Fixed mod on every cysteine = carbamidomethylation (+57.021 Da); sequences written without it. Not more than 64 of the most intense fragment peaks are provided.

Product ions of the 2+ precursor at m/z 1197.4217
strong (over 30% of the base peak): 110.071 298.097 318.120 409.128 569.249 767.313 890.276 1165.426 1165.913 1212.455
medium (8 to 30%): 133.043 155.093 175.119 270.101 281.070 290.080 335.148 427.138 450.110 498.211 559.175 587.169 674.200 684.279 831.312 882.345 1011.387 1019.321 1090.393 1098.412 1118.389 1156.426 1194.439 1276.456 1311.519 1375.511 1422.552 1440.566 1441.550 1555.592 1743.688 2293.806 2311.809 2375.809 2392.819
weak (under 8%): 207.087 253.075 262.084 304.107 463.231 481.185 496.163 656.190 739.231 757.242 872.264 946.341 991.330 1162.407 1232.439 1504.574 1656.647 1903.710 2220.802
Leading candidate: HCECSTDEVNSEDM[+15.9949]DAYCR
Reliability: firm, 99%
Alternative assignments: none close
PTMs: oxidation on M14
Chemical formula: C90H136N28O41S4
Mass error: -0.5 ppm
Matched intensity: 80%
Cleavages seen: 15 of 18
Neutral mass: 2392.829 Da
Explained peaks: imm. H 110.07 | imm. C(cam) 133.04 | y1 175.12 | internal CE-CO 262.08 | a2 270.10 | internal CE 290.08 | b2 298.10 | y2-NH3 318.12 | y2 335.15 | b3-H2O 409.13 | b3 427.14 | internal CEC 450.11 | y3-NH3 481.19 | y3 498.21 | a4 559.18 | y4 569.25 | b4 587.17 | b5-H2O 656.19 | b5 674.20 | y5 684.28 | b6-H2O 757.24 | y6-CH4SO 767.31 | y6 831.31 | b7-H2O 872.26 | y7-CH4SO 882.35 | b7 890.28 | y7 946.34 | a8 991.33 | y8-CH4SO 1011.39 | b8 1019.32 | a9 1090.39 | y9-CH4SO 1098.41 | b9 1118.39 | y9 1162.41 | precursor-CH4SO²⁺ 1165.43 | y10-CH4SO 1212.46 | b10 1232.44 | y10 1276.46 | y11-CH4SO 1311.52 | y11 1375.51 | y12-CH4SO 1440.57 | y12 1504.57 | y13-CH4SO 1555.59 | y14-CH4SO 1656.65 | y16-CH4SO 1903.71

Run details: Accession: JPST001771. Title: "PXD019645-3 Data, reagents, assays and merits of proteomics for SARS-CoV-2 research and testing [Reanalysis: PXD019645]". Sample conditions: material: cells. Proteolysis was carried out with trypsin. Analysis was carried out on Orbitrap Fusion Lumos.